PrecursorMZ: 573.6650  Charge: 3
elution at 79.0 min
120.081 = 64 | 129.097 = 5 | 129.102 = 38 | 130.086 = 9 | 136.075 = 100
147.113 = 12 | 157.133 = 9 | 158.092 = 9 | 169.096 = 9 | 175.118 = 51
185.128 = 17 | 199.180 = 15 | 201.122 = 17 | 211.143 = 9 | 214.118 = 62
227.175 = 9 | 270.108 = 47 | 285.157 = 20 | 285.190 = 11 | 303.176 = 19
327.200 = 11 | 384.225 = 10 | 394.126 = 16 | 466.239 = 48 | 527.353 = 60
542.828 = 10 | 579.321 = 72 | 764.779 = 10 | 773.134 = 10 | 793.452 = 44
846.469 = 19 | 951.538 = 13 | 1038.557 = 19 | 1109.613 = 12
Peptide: GGVVALLASSATLLYQR
P(correct): 99%
Modified residues: none
Bonds covered: 9 of 16
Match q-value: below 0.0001
Observed mass: 1717.973 Da
Residues whose order the peaks leave open: G1-V3, V4-A5, L6-A8, S10-A11, T12-L13
Matched peaks: Imm-Y = 136.075, int(AL-28) = 157.133, y1-17 = 158.092, y1 = 175.118, int(AL) = 185.128, int(LL-28) = 199.180, b3 = 214.118, int(LL) = 227.175, y2 = 303.176, int(GVVA) = 327.200, b5 = 384.225, y3 = 466.239, y4 = 579.321, y6 = 793.452, y7-18 = 846.469, y8 = 951.538, y9 = 1038.557

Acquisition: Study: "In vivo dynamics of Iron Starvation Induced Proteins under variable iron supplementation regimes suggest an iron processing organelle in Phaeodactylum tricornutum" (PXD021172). The sample originates from Phaeodactylum tricornutum. Recorded for this sample: material: cells. Protease: trypsin. The instrument was Q Exactive Plus.